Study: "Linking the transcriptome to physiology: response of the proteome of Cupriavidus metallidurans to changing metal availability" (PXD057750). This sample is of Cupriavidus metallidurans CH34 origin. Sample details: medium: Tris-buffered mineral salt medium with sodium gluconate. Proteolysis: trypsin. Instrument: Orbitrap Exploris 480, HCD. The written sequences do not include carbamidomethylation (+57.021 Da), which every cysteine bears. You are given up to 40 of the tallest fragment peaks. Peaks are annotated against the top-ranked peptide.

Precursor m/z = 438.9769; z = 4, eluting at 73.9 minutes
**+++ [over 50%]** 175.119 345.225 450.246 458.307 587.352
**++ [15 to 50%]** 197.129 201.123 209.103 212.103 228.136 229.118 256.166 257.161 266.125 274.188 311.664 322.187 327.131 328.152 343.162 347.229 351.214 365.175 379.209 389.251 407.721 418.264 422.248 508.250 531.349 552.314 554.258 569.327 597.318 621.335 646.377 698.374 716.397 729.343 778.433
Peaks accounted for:
mz,ion
175.119,y1
389.251,y3
552.314,y4
209.103,b2
729.343,b7
365.175,b7^2
328.152,b3-18
Top candidate: HAHPTQGLLDMYTIR
Certainty: highly likely, 90%
Mods: none
Molecular formula: C77H121N23O22S
Matched intensity: 20%
Bonds covered: 5 of 14
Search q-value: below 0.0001
Species: Cupriavidus metallidurans
Precursor neutral mass: 1751.878 Da
Residues the ladder does not order: H1-A2, H3-G7, L8-M11, T13-I14
Apparently also in the isolation window: HAGIAFEEIAVR, 3+, precursor 438.24. Ions: b3 266.125, y2 274.188, y3 345.225, b4 379.209, b5 450.246, y4 458.307, y5 587.352, b6 597.318, y6 716.397